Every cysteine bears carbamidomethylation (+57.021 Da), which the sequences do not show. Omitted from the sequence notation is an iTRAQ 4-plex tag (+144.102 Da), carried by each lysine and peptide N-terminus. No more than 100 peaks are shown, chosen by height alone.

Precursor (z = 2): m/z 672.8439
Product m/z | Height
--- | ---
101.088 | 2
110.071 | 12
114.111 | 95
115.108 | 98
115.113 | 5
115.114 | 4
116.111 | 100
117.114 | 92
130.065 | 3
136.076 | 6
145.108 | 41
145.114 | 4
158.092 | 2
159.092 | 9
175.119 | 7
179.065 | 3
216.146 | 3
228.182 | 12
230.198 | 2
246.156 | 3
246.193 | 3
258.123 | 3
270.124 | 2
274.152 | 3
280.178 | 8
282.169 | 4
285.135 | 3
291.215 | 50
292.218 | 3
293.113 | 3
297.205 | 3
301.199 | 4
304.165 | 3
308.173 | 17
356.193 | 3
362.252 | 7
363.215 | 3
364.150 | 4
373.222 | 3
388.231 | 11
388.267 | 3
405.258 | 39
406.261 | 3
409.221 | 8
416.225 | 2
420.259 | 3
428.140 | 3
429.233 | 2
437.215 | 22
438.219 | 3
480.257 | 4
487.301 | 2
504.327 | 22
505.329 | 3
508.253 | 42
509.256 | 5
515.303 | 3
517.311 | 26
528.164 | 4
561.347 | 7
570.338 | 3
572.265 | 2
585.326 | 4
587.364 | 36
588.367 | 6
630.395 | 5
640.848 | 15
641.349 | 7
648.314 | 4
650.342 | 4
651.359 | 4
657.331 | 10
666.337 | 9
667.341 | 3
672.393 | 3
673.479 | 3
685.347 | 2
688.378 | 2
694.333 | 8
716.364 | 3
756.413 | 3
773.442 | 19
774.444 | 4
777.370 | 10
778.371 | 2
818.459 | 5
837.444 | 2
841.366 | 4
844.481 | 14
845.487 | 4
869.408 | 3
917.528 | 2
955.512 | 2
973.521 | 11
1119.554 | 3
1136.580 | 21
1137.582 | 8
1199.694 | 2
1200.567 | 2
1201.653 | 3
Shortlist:
1. YEAWM(ox)VNK: 99%
Error: -4.1 ppm
Cleavages seen: 7 of 7
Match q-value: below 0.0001
Protein match: Diazepam-binding inhibitor-like 5 (Dbil5, O09035)
Organism: Mus musculus
Observed mass: 1343.673 Da
Residues whose order the peaks leave open: none
Labelled peaks: 114.111 tag reporter, 115.108 tag reporter, 115.113 tag reporter, 115.114 tag reporter, 116.111 tag reporter, 117.114 tag reporter, 136.076 imm(Y), 145.108 intact tag, 159.092 imm(W), 280.178 a1, 291.215 y1, 292.218 y1 M+1, 308.173 b1, 388.231 y2-NH3, 405.258 y2, 406.261 y2 M+1, 409.221 a2, 437.215 b2, 438.219 b2 M+1, 480.257 a3, 487.301 y3-NH3, 504.327 y3, 505.329 y3 M+1, 508.253 b3, 509.256 b3 M+1, 587.364 y4-CH4SO, 588.367 y4-CH4SO M+1, 640.848 prec-CH4SO²⁺, 641.349 prec-CH4SO²⁺ M+1, 651.359 y4, 666.337 a4, 667.341 a4 M+1, 694.333 b4, 773.442 y5-CH4SO, 774.444 y5-CH4SO M+1, 777.370 b5-CH4SO, 778.371 b5-CH4SO M+1, 837.444 y5, 841.366 b5, 844.481 y6-CH4SO, 845.487 y6-CH4SO M+1, 973.521 y7-CH4SO

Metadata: The biological source of the sample is Mus musculus. Experimental condition: material: sperm; itraq mix: Cmtm4 knockout and wild type. Digestion: trypsin. Source instrument: Q Exactive.